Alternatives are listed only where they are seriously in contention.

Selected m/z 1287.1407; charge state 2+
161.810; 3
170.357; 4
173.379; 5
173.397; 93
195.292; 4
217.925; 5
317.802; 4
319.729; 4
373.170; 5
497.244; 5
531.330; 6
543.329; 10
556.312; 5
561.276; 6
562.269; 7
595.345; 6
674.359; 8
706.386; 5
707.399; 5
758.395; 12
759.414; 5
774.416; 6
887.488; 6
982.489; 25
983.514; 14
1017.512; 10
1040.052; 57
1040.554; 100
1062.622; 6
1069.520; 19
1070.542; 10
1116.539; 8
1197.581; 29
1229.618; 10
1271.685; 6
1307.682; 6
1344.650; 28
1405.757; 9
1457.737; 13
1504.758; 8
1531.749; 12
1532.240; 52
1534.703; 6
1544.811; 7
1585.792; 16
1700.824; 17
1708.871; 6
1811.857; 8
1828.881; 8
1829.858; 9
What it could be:
1. AFLGGLWQDGALFGASPEEAFYVK (confidence 90%)
Modified residues: none | Molecular formula: C123H173N27O34 | Calculated mass: 2572.2638 Da | Cleavages seen: 9 of 23 | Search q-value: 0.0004 | From protein: Phage tail sheath protein (FEAC_28460, A0A0D8FR14) | Protein's organism: Ferrimicrobium acidiphilum | Observed mass: 2572.267 Da | Peptide ends: one end was not made by the enzyme
Matched peaks:
1197.581 y11
1344.650 y12
982.489 y8
1069.520 y9
1700.824 y16
1585.792 y15
1457.737 y13
1116.539 b11
1504.758 b15
1828.881 y17
1811.857 y17-NH3
556.312 y4

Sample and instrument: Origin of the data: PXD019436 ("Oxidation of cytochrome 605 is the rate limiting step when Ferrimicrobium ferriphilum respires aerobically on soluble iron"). This sample is of Ferrimicrobium acidiphilum DSM 19497 origin. Recorded for this sample: run type: fraction series; strain: DSM 19497; material: cells; fraction: basic reverse phase fraction 04. Cleaved with trypsin. The instrument in this experiment was Orbitrap Fusion; ions were fragmented by HCD.